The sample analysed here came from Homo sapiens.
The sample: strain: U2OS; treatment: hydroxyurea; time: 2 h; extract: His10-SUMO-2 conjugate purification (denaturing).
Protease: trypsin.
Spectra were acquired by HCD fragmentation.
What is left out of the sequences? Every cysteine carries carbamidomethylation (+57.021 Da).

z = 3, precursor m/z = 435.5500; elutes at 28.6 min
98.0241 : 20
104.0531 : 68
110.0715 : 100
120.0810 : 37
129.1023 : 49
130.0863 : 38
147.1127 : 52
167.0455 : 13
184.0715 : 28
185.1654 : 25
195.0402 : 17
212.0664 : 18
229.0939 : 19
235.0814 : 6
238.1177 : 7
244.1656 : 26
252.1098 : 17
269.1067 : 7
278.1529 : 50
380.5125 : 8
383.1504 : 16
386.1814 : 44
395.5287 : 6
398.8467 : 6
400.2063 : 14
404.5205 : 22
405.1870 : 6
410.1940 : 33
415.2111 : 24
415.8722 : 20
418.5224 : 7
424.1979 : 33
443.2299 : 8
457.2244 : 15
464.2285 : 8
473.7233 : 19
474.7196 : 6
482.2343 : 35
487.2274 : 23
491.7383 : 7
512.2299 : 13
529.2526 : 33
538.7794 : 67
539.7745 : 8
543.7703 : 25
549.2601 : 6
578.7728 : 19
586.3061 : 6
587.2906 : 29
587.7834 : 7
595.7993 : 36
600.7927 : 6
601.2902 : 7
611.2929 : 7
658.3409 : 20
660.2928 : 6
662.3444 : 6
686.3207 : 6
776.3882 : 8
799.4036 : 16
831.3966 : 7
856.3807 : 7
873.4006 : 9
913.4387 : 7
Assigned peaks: 147.1127: y1 +K, 278.1529: y2 +M, 415.2111: y3 +H, 529.2526: y4 +N, 660.2928: y5 +M, 482.2343: y7++ +RF, 538.7794: y8++ +I, 595.7993: y9++ +N, 229.0939: b2 +NN, 776.3882: b6, 129.1023: y1-H2O, 130.0863: y1-NH3, 512.2299: y4-NH3, 473.7233: y7-NH3++, 587.2906: y9-NH3++, 212.0664: b2-NH3, 873.4006: b7-NH3, 252.1098: internal-NH, 269.1067: internal-HM, 383.1504: internal-MNH, 549.2601: internal-RFMN, 104.0531: Imm-M, 110.0715: Imm-H, 120.0810: Imm-F
Peptide candidates: {"NNIRFMNHMK": "very high"}
Elemental formula: C55H89N19O14S2
Theoretical neutral mass: 1303.6278 Da
Mass error: +0.3 ppm
Matched intensity: 57%